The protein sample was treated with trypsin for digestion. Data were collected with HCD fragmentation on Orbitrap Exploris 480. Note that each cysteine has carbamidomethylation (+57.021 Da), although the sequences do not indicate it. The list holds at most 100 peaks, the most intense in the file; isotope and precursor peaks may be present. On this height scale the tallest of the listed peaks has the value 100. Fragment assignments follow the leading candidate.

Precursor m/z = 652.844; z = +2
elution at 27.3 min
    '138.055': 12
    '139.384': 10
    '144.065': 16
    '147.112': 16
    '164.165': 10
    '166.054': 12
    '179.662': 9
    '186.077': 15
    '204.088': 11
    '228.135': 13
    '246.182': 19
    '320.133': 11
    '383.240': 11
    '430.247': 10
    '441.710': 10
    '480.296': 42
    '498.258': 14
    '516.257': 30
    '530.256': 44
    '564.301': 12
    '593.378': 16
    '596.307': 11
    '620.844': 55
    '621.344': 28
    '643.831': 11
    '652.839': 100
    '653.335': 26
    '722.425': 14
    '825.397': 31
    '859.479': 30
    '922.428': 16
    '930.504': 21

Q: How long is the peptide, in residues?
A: Peptide length = 11 residues.

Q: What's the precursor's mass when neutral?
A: It comes to 1303.673 Da, via (m/z − 1.00728) × 2.

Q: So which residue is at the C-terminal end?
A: Lysine (K)

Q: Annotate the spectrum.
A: 147.11 = y1, 246.18 = y2, 383.24 = y3, 480.30 = y4, 593.38 = y5, 722.43 = y6, 859.48 = y7, 430.25 = y7++, 930.50 = y8, 596.31 = y10++, 228.14 = b2, 825.40 = b7, 922.43 = b8, 530.26 = b9++, 564.30 = y10-CH4SO++, 620.84 = parent-CH4SO++, 643.83 = parent-H2O++, 652.84 = parent++, 621.34 = parent-CH4SO++ isotope, 653.34 = parent++ isotope

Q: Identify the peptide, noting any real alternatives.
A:
- INM(+15.99)AHELPHVK - 0.99

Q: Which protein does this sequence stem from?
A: Vitellogenin (RvY_01073-1, A0A1D1UL42, Ramazzottius varieornatus), residues 1203 to 1213.

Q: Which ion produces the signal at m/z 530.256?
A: At m/z 530.256: b9++, corresponding to the first 9 residues (INMAHELPH), charge 2+.

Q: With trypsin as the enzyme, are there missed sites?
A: Zero.

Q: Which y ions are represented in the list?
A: y1, y2, y3, y4, y5, y6, y7, y8 and y10.